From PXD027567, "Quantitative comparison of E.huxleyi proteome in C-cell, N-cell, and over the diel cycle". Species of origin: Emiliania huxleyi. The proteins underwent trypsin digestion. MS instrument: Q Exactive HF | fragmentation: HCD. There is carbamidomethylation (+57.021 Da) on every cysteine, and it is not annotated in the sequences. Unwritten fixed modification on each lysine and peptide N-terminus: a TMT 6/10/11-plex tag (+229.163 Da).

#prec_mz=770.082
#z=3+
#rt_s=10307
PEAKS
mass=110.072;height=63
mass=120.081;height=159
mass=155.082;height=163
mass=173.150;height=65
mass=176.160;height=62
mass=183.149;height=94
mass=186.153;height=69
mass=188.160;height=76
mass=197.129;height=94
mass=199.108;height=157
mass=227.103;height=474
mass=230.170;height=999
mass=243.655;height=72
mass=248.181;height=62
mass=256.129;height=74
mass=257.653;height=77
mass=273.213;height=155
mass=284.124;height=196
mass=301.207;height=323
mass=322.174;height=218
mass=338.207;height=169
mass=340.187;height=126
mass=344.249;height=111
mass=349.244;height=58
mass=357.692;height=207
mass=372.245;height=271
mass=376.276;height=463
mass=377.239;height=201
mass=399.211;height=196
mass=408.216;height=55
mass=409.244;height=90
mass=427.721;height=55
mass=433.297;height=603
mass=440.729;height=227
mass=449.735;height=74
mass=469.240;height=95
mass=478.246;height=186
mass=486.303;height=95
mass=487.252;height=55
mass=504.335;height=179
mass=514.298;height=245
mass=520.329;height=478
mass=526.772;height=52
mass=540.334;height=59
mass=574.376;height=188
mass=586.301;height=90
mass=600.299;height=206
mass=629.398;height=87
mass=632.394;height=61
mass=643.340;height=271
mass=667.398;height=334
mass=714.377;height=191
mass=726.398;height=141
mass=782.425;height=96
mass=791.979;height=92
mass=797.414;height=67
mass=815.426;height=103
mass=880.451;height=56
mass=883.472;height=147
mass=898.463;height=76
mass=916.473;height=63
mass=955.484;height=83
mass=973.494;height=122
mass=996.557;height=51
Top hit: FHEATTGPEILTDFSGK 99%
Mods: only the fixed ones
Molecular formula: C99[13C]8H164N22[15N]2O32
Monoisotopic mass: 2307.2153 Da
Cleavages seen: 15 of 16
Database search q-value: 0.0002
Precursor neutral mass: 2307.224 Da
Order not fixed by the main ion series: P8-E9
Peak annotations: 110.072 (imm. H) | 120.081 (imm. F) | 155.082 (int GP) | 199.108 (int PE-CO) | 227.103 (int PE) | 230.170 (intact tag) | 256.129 (int TGP) | 257.653 (b2++) | 284.124 (int GPE) | 322.174 (b3++) | 340.187 (int PEI) | 349.244 (a1+) | 357.692 (b4++) | 376.276 (y1+) | 377.239 (b1+) | 399.211 (b5-H2O++) | 408.216 (b5++) | 433.297 (y2+) | 449.735 (b6-H2O++) | 478.246 (b7-H2O++) | 486.303 (a2+) | 487.252 (b7++) | 514.298 (b2+) | 520.329 (y3+) | 526.772 (b8-H2O++) | 600.299 (b9++) | 643.340 (b3+) | 667.398 (y4+) | 714.377 (b4+) | 782.425 (y5+) | 797.414 (b5-H2O+) | 815.426 (b5+) | 883.472 (y6+) | 898.463 (b6-H2O+) | 916.473 (b6+) | 955.484 (b7-H2O+) | 973.494 (b7+) | 996.557 (y7+)